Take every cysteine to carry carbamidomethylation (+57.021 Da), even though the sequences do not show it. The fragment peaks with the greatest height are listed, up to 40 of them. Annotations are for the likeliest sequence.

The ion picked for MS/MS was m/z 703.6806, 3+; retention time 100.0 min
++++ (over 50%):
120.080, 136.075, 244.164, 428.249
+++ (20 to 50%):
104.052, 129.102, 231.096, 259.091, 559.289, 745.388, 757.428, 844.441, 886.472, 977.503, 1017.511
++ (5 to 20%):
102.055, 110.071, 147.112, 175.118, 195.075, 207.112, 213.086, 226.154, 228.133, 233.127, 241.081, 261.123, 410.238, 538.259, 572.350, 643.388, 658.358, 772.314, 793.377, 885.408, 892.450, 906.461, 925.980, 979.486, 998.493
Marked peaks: 136.08 immonium Y, 244.16 y2, 120.08 immonium F, 428.25 y4, 745.39 y7, 231.10 a2, 129.10 y1-H2O, 259.09 b2, 844.44 y15++, 559.29 y5, 104.05 immonium M, 241.08 b2-H2O, 410.24 y4-H2O, 233.13 YP-CO internal, 147.11 y1, 226.15 y2-H2O, 658.36 y6, 102.06 a1, 925.98 y16++, 998.49 b8-H2O, 979.49 y9, 213.09 PD internal, 261.12 YP internal, 885.41 b7-H2O, 892.45 y8, 228.13 LN internal, 538.26 y10-H2O++
Putative peptide: EEYPDRILNSFSVMPSPK
Confidence: near certain
Modified residues: none
Calculated mass: 2108.0248 Da
Species: Mus musculus
Precursor neutral mass: 2108.020 Da
Order not fixed by the main ion series: P4-N9, P15-S16

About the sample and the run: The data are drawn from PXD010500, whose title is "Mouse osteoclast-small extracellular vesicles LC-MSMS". Sample origin: Mus musculus. The sample: strain: RAW264.7; material: small extracellular vesicles from maturing osteoclasts; treatment: RANKL 100 ng/mL and M-CSF 10 ng/mL; medium: alpha-MEM with 10% FBS; extract: 100,000 g pellet, tryptic digest. Digestion was done with trypsin. Tandem mass spectra were obtained on Q Exactive.